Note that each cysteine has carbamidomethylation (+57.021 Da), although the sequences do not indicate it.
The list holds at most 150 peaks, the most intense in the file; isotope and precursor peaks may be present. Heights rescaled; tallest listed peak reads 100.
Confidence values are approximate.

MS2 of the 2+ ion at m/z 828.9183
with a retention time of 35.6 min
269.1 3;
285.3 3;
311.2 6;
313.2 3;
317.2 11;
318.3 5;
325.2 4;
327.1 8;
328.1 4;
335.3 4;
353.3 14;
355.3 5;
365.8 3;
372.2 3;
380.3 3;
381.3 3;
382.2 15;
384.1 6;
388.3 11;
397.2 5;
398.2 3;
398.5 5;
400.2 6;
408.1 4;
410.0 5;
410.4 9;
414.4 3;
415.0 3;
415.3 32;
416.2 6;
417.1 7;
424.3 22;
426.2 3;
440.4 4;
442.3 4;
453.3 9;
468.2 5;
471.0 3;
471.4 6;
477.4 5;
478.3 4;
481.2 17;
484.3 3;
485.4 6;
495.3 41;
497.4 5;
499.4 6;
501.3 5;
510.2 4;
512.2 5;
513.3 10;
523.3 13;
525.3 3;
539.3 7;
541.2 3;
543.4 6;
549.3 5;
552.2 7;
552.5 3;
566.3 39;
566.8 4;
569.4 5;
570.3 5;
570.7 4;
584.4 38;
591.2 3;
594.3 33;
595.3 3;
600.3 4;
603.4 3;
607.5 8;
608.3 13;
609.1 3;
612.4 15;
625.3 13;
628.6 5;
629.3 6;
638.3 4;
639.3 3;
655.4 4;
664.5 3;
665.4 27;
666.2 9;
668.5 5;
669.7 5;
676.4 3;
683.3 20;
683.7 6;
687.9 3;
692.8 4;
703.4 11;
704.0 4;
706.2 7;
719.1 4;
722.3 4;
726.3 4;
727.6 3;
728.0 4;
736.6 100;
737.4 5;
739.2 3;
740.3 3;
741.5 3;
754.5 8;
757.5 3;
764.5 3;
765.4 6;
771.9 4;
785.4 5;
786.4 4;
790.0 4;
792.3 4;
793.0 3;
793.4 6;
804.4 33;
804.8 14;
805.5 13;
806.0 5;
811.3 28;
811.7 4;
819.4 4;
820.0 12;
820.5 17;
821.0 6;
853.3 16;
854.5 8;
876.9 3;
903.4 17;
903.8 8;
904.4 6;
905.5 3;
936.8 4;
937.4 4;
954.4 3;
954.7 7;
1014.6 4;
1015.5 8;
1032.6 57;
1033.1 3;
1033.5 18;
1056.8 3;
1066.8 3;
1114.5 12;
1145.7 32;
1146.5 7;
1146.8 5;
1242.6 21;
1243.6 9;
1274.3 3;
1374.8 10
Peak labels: 415.3 (y4); 543.4 (y5); 703.4 (y6); 804.4 (y7); 903.4 (y8); 1032.6 (y9); 1145.7 (y10); 1374.8 (y12); 736.6 (y13 2+); 384.1 (b5); 512.2 (b6); 625.3 (b7); 754.5 (b8); 853.3 (b9); 1114.5 (b11); 1242.6 (b12); 1015.5 (y9-NH3); 495.3 (b6-NH3); 608.3 (b7-NH3); 937.4 (b10-NH3); 484.3 (a6); 820.0 (precursor-H2O 2+); 416.2 (y4 M+1); 854.5 (b9 M+1); 1146.5 (y10 M+1); 1243.6 (b12 M+1)
Peptide candidates:
#1 GGAPTQIEVTCKPNGK (near certain, 99%)
PTMs: only the fixed ones | Formula: C69H117N21O24S | Monoisotopic mass: 1655.8301 Da | Cleavages seen: 10 of 15 | From protein: Uncharacterized protein (AB1Y20_015775, A0AB34K162) | Taxon: Prymnesium parvum | Measured neutral mass: 1655.822 Da

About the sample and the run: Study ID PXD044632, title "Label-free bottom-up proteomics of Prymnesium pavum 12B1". Source organism: Prymnesium parvum. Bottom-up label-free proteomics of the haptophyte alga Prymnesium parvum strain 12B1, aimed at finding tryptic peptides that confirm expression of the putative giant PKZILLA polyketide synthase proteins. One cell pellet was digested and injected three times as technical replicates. Proteins were subjected to digestion with trypsin. Precursors were fragmented using CID; instrument: Orbitrap Fusion. Fragment m/z values are accurate only to about 0.5.